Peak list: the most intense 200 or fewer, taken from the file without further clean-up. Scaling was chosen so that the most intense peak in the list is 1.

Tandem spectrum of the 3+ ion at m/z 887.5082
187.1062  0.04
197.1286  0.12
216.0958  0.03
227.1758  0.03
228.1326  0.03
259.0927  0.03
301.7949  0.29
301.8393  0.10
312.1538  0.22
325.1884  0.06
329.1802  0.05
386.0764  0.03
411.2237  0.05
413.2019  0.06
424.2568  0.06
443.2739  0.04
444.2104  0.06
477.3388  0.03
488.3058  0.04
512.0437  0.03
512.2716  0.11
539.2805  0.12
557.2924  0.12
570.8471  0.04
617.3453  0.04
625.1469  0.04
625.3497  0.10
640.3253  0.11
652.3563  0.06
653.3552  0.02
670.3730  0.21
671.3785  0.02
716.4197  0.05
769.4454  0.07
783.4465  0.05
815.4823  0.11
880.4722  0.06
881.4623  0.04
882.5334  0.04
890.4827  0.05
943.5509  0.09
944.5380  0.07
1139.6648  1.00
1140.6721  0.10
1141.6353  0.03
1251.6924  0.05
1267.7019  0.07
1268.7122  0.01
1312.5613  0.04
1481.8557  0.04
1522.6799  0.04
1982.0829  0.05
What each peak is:
y10	1139.6648
int(PVD)	312.1538
b6	670.3730
int(PV)	197.1286
b5	557.2924
b5-18	539.2805
y7	815.4823
y10 M+1	1140.6721
y11-18^2	625.3497
y8	943.5509
y11	1267.7019
int(VQP)	325.1884
int(VQPV)	424.2568
b4	444.2104
b6-18	652.3563
int(TPVD)	413.2019
b7	783.4465
y6	716.4197
int(SQL)	329.1802
int(PVDV)	411.2237
y4	488.3058
y5	617.3453
b8	882.5334
int(SQ)	216.0958
int(EE)	259.0927
int(VQ)	228.1326
int(LL)	227.1758
b6-18 M+1	653.3552
b6 M+1	671.3785
y11 M+1	1268.7122
Best hit: LDSQLLLVTPVDVQPVQVVEEVLK, probability 99%
Formula: C121H206N28O38; Theoretical neutral mass: 2659.5048 Da; Explained intensity: 68%; Backbone bonds with an ion: 12 of 23; Protein's organism: Sordaria macrospora; Precursor neutral mass: 2659.503 Da; Residues the ladder does not order: L1-Q4, T9-V13, P15-V16, E21-K24

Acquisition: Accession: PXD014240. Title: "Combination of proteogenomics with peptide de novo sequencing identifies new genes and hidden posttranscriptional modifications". Species of origin: Sordaria macrospora. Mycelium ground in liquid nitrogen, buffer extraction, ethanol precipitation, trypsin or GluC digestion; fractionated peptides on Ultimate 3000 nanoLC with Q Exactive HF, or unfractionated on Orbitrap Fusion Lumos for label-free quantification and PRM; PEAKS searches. Recorded for this sample: strain: R19027 (wild type); genotype: wild type; genome: PRJNA391581; material: mycelium; time: 7 days; medium: BMM liquid medium; method: trypsin digestion, pH 8. Digestion was done with trypsin.